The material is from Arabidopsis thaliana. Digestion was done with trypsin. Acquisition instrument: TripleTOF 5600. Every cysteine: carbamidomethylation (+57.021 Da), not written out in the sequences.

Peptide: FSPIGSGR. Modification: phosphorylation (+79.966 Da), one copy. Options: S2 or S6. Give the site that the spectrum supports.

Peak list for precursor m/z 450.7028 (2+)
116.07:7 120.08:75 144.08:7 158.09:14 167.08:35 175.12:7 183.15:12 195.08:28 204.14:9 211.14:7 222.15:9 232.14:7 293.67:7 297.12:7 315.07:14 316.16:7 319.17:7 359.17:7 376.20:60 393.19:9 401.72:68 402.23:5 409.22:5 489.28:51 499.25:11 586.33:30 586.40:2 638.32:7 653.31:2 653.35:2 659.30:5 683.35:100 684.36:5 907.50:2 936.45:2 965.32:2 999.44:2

y4+ at 376.20, y5+ at 489.28 and y6+ at 586.33: consistent with S2, not with S6. The site is S2: FS[Phospho]PIGSGR.

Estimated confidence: very strong
Identified fragments:
  175.12 y1+
  232.14 y2+
  319.17 y3+
  376.20 y4+
  489.28 y5+
  586.33 y6+
  293.67 y6++
  315.07 b2+
  158.09 y1-NH3+
  359.17 y4-NH3+
  401.72 prec-H3PO4++
  183.15 int(PI-CO)
  211.14 int(PI)
  120.08 imm(F)